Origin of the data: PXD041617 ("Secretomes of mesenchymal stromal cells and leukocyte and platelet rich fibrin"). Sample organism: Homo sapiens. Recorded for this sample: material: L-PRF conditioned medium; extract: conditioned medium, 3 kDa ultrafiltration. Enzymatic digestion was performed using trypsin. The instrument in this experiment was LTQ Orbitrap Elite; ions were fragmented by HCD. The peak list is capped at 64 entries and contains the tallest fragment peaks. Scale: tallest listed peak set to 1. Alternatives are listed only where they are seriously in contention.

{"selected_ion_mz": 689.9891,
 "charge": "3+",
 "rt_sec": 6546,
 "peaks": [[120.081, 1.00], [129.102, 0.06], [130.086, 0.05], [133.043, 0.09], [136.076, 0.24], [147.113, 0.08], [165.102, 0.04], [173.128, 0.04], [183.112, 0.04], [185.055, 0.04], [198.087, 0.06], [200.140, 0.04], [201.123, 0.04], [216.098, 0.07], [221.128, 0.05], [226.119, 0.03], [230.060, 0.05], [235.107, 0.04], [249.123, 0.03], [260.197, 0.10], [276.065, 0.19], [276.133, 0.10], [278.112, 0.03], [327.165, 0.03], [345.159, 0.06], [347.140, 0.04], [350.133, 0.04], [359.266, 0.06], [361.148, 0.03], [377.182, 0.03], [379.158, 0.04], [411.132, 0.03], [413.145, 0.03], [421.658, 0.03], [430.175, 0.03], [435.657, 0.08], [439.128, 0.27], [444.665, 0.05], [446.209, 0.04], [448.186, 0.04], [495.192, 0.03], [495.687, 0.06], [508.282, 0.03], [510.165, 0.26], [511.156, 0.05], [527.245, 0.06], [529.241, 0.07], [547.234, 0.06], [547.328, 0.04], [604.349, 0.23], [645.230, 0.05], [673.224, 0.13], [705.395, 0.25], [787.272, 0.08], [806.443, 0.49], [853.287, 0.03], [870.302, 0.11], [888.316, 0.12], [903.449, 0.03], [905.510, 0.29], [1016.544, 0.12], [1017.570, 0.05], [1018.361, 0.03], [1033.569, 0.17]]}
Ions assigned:
Imm-F: 120.081
y1-H2O: 129.102
y1-NH3: 130.086
a1: 133.043
Imm-Y: 136.076
y1: 147.113
VT-CO internal: 173.128
VT-H2O internal: 183.112
NT-H2O internal: 198.087
VT internal: 201.123
NT internal: 216.098
TF-CO internal: 221.128
YA internal: 235.107
TF internal: 249.123
y2: 260.197
b2: 276.065
FQ internal: 276.133
YN internal: 278.112
GGMV internal: 345.159
TGGM internal: 347.140
DYA internal: 350.133
y3: 359.266
YNT-H2O internal: 361.148
TFQ internal: 377.182
YNT internal: 379.158
a3: 411.132
b3: 439.128
y10-H2O^2+: 508.282
b4: 510.165
y5: 547.328
y6: 604.349
a5: 645.230
b5: 673.224
y7: 705.395
b6: 787.272
y8: 806.443
b7-H2O: 870.302
b7: 888.316
y9: 905.510
y10-NH3: 1016.544
b8-NH3: 1018.361
y10: 1033.569
Best hit: C[Carbamidomethyl]DYAYNTFQVTTGGMVLK - confident
Modified residues: carbamidomethylation on C1; Chemical formula: C91H138N22O29S2; Matched intensity: 85%; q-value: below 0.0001; Protein match: Complement C1q subcomponent subunit B (C1QB, P02746); Peptide ends: one end was not made by the enzyme; Order not fixed by the main ion series: C1-D2, G14-M15